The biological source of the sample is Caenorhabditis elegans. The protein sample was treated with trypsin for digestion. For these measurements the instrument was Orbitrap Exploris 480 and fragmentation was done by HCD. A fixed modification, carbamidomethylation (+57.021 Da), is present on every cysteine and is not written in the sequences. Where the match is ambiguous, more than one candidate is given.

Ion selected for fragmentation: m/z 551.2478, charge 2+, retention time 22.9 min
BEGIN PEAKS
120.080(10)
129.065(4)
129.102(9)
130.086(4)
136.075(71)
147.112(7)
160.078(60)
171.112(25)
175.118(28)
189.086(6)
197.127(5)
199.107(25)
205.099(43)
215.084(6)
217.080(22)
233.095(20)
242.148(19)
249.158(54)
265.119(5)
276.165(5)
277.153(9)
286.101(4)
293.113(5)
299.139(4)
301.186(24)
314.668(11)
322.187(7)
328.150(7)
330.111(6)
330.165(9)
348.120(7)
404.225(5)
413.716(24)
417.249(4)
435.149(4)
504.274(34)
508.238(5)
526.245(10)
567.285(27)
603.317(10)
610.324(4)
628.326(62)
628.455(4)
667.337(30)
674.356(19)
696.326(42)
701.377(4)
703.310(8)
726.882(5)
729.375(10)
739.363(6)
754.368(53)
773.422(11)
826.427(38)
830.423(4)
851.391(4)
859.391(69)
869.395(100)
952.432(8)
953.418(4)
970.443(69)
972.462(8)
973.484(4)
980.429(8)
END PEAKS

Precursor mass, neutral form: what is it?
Multiplying (m/z − 1.00728) by 2 gives a neutral mass of 1100.481 Da.

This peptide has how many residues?
Number of residues: 9.

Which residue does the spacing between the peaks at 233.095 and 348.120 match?
Measured gap 115.025 versus residue mass 115.027: a match to aspartate (D).

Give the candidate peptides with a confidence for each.
MTDSYSLER
How sure: confident, 99%

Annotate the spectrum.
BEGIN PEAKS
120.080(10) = ?
129.065(4) = ?
129.102(9) = ?
130.086(4) = ?
136.075(71) = immonium Y
147.112(7) = ?
160.078(60) = ?
171.112(25) = ?
175.118(28) = y(1)
189.086(6) = internal-TD-CO
197.127(5) = ?
199.107(25) = ?
205.099(43) = a(2)
215.084(6) = b(2)-H2O
217.080(22) = internal-TD
233.095(20) = b(2)
242.148(19) = ?
249.158(54) = ?
265.119(5) = ?
276.165(5) = ?
277.153(9) = ?
286.101(4) = ?
293.113(5) = ?
299.139(4) = ?
301.186(24) = ?
314.668(11) = ?
322.187(7) = ?
328.150(7) = ?
330.111(6) = b(3)-H2O
330.165(9) = internal-SLE
348.120(7) = b(3)
404.225(5) = ?
413.716(24) = ?
417.249(4) = ?
435.149(4) = b(4)
504.274(34) = y(4)
508.238(5) = ?
526.245(10) = ?
567.285(27) = ?
603.317(10) = ?
610.324(4) = ?
628.326(62) = ?
628.455(4) = ?
667.337(30) = y(5)
674.356(19) = ?
696.326(42) = ?
701.377(4) = ?
703.310(8) = ?
726.882(5) = ?
729.375(10) = ?
739.363(6) = ?
754.368(53) = y(6)
773.422(11) = ?
826.427(38) = ?
830.423(4) = ?
851.391(4) = y(7)-H2O
859.391(69) = ?
869.395(100) = y(7)
952.432(8) = y(8)-H2O
953.418(4) = y(8)-NH3
970.443(69) = y(8)
972.462(8) = ?
973.484(4) = ?
980.429(8) = ?
END PEAKS

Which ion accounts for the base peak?
The signal at m/z 869.395 corresponds to y(7), namely the last 7 residues (DSYSLER), charge 1+.